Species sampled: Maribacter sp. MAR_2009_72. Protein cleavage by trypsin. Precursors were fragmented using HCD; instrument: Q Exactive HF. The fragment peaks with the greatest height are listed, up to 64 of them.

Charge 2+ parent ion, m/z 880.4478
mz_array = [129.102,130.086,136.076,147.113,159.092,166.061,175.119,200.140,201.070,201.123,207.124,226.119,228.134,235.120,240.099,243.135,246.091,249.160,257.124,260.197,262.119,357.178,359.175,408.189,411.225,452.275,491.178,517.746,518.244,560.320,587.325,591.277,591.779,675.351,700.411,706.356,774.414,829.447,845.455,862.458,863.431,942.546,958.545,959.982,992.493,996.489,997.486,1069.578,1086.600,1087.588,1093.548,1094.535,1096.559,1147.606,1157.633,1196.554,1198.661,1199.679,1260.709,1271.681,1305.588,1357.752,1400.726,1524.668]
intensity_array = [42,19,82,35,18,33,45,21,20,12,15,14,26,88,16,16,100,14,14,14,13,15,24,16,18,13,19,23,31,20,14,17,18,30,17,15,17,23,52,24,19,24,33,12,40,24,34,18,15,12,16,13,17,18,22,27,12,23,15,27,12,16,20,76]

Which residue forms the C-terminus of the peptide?
K, lysine.

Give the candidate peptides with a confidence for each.
M(ox)NINNAQLAVDNWIK 99%

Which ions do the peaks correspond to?
| m/z | ion |
|---|---|
| 129.102 | y1-H2O |
| 130.086 | y1-NH3 |
| 147.113 | y1 |
| 159.092 | imm(W) |
| 260.197 | y2 |
| 560.320 | y4 |
| 675.351 | y5 |
| 774.414 | y6 |
| 845.455 | y7 |
| 958.545 | y8 |
| 1069.578 | y9-NH3 |
| 1086.600 | y9 |
| 1157.633 | y10 |
| 1271.681 | y11 |

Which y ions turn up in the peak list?
y1, y2, y4, y5, y6, y7, y8, y9, y10 and y11.